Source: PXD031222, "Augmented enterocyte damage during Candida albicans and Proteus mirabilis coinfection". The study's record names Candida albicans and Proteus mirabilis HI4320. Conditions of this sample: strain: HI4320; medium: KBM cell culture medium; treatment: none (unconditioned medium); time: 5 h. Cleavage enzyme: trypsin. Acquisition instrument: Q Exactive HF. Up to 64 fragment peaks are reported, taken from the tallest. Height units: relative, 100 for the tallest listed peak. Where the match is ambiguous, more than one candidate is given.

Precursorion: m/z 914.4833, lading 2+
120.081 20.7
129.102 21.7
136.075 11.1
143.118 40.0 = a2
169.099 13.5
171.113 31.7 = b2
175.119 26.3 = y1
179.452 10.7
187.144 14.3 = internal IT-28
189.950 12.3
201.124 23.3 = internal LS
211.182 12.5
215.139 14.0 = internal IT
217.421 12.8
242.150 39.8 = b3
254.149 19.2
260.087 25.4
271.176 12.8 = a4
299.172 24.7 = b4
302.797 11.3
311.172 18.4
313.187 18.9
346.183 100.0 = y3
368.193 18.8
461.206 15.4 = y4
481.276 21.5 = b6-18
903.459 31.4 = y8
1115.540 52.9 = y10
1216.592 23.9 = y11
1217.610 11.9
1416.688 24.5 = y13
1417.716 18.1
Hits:
1. AVAGLSITPDMVLVDGNR (99%)
Modifications: none
Monoisotopic mass: 1826.9560 Da
Mass error: -2.2 ppm
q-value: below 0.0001
Protein: Ribonuclease HII (rnhB, B4F256)
Neutral mass: 1826.952 Da
Residues the ladder does not order: A1-V2, S6-I7, P9-D10, M11-V14, G16-N17